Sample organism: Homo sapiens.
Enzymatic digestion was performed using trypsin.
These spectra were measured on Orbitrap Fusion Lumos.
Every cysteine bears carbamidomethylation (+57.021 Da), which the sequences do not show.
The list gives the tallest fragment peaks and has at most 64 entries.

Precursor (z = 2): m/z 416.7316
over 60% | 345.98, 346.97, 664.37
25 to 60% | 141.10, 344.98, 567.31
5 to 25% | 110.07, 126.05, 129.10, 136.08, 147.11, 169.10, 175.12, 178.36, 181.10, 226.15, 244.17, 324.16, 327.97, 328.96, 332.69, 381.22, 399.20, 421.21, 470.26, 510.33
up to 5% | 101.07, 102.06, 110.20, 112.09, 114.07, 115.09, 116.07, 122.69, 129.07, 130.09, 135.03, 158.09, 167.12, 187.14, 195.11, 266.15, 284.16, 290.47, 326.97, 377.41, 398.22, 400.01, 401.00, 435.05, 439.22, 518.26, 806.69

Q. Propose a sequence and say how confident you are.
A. APPPPEPK - 99%

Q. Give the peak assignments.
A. imm. E at 102.06; y1-18 at 129.10; y1-17 at 130.09; a2 at 141.10; y1 at 147.11; b2 at 169.10; y2-18 at 226.15; y2 at 244.17; b3 at 266.15; y5(2+) at 284.16; PPE internal at 324.16; y6(2+) at 332.69; y7(2+) at 381.22; PPPE internal at 421.21; y4 at 470.26; PPPPE internal at 518.26; y5 at 567.31; y6 at 664.37